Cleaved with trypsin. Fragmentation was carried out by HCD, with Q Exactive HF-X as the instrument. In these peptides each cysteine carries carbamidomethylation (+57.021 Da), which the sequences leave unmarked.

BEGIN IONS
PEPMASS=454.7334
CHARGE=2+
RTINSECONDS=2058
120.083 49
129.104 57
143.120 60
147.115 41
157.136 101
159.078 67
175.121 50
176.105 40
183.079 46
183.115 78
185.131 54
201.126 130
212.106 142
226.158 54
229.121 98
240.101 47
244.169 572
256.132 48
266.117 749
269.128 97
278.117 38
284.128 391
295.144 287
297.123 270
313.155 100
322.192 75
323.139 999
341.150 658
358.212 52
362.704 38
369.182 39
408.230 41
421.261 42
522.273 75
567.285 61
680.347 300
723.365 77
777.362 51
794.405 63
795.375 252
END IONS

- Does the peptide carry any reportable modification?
  No, none to report.

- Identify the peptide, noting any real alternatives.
  IDGTAEFR
How sure: 99%
Other contenders: none found

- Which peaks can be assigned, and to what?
  * 680.347 = y6
* 795.375 = y7
* 201.126 = a2
* 229.121 = b2
* 322.192 = y2
* 522.273 = y4
* 777.362 = y7-H2O
* 175.121 = y1
* 120.083 = F immonium
* 369.182 = b4-H2O

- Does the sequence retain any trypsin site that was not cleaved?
  Zero.

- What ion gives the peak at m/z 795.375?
  The ion at m/z 795.375 is y7, corresponding to the last 7 residues (DGTAEFR), charge 1+.

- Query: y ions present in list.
  y1, y2, y4, y6 and y7.

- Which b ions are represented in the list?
  b2.